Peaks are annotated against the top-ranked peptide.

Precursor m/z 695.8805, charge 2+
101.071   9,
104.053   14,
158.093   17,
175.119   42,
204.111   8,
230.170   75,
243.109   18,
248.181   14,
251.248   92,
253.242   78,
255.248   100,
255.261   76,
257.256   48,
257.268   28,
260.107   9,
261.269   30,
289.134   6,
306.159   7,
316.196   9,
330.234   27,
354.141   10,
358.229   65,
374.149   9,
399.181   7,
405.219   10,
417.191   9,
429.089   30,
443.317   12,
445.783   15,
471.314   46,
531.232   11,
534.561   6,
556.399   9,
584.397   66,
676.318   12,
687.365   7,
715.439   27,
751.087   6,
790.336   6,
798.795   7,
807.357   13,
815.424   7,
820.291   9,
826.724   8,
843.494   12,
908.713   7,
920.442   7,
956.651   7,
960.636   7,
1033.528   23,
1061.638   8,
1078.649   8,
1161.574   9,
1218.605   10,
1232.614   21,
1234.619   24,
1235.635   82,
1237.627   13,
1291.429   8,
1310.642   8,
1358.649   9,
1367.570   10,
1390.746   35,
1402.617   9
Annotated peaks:
* 175.12 = y1
* 306.16 = y2
* 676.32 = y5
* 807.36 = y6
* 920.44 = y7
* 1033.53 = y8
* 358.23 = b1
* 471.31 = b2
* 584.40 = b3
* 715.44 = b4
* 843.49 = b5
* 158.09 = y1-NH3
* 289.13 = y2-NH3
* 417.19 = y3-NH3
* 531.23 = y4-NH3
* 790.34 = y6-NH3
* 330.23 = a1
* 443.32 = a2
* 556.40 = a3
* 687.37 = precursor-NH3++
* 1390.75 = precursor
* 374.15 = internal-MQN
* 101.07 = imm Q
* 104.05 = imm M
* 230.17 = tag ion
Proposed sequence: [TMT6plex]-QILMQNQMR
Certainty: almost certain
Modified residues: a TMT 6/10/11-plex tag on the N-terminus | Elemental formula: C55[13C]4H104N17[15N]O16S2 | Precursor mass error: +2.9 ppm | Intensity explained: 40% | Precursor neutral mass: 1389.746 Da | Order taken from the database: N6-Q7

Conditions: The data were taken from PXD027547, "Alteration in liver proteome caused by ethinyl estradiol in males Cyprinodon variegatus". The sample was prepared from Cyprinodon variegatus. Sample details: run type: fraction series; material: liver; sex: male; TMT mix: 5 ethinyl estradiol 100 ng/L pools and 5 solvent control (DMSO) pools; time: 7 days exposure. Peptides were produced with trypsin as the protease. MS used: LTQ Orbitrap Elite.